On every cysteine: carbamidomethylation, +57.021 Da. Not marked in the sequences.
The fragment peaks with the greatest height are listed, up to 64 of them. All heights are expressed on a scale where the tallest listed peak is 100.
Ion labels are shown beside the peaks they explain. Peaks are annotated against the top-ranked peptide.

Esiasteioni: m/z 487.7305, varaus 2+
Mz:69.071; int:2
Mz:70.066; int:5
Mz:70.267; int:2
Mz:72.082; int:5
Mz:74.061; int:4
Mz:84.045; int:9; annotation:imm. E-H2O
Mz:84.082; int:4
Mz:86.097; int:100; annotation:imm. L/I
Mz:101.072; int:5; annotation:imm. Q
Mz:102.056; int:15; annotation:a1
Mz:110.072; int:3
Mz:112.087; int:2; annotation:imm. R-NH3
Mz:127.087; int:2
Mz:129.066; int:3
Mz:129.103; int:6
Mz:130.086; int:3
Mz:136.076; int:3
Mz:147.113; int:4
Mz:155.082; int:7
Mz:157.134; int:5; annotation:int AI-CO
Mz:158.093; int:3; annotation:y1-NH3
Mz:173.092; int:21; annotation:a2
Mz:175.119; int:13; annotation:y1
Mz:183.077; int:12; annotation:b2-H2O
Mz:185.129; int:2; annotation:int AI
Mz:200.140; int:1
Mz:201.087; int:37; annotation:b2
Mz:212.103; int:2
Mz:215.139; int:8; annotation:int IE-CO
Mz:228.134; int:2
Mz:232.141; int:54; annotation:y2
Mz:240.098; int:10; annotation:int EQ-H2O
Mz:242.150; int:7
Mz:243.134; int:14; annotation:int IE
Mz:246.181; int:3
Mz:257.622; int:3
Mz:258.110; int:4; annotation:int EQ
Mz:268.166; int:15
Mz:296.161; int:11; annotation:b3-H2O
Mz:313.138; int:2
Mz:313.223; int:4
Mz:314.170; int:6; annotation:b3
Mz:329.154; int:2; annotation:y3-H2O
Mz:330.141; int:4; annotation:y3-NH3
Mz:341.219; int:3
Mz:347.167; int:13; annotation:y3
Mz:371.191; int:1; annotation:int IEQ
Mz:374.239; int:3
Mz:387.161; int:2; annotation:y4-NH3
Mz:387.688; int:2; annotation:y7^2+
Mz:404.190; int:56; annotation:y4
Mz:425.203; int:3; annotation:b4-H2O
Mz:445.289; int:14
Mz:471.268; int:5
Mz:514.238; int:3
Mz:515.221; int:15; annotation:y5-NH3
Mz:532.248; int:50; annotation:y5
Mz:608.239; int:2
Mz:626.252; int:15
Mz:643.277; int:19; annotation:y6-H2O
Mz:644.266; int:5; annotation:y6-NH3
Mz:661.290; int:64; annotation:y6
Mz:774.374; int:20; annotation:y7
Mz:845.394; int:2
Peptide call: EAIEQGN(deam)GR (confidence 0.99)
Mods: deamidation on N7; Elemental formula: C38H63N13O17; Monoisotopic mass: 973.4465 Da; Precursor error: -0.0 ppm; Share of listed intensity explained: 81%; Cleavages seen: 7 of 8; Order not fixed by the main ion series: E1-A2

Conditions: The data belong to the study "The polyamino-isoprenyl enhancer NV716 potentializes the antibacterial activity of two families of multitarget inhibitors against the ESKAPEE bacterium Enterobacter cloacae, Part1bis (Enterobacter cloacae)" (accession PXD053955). The sample comes from Enterobacter cloacae. Conditions of this sample: strain: ATCC 23355; material: cell lysate; extract: streptavidin enrichment of click-labelled proteins. Digested with trypsin. Spectra from Q Exactive Plus. Processing: isotope clusters collapsed and converted to charge 1; other peaks left as measured.